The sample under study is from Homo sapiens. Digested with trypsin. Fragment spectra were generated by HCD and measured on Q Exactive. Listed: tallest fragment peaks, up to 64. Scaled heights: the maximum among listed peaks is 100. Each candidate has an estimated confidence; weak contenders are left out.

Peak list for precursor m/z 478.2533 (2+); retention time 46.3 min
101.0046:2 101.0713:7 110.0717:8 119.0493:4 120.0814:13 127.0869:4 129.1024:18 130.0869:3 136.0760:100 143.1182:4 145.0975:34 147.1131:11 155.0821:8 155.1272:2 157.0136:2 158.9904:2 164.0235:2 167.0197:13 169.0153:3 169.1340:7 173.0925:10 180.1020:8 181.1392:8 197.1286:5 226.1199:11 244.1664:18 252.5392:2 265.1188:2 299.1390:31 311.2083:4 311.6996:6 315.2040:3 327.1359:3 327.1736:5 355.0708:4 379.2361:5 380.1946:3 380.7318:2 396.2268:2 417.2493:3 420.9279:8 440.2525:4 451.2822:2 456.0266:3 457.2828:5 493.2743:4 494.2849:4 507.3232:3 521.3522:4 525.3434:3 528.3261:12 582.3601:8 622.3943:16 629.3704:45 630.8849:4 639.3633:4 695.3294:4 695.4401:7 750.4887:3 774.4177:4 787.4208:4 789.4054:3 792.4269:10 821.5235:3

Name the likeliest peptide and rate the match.
1) YYTALYR[Label:13C(6)], 0.99

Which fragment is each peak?
136.0760 is imm. Y, 145.0975 is int(TA-CO), 155.0821 is int(TA-H2O), 173.0925 is int(TA), 181.1392 is y1, 265.1188 is int(YT), 299.1390 is a2, 327.1359 is b2, 327.1736 is y2-NH3, 440.2525 is y3-NH3, 457.2828 is y3, 528.3261 is y4, 629.3704 is y5, 774.4177 is y6-H2O, 792.4269 is y6

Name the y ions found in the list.
y1, y3, y4, y5 and y6.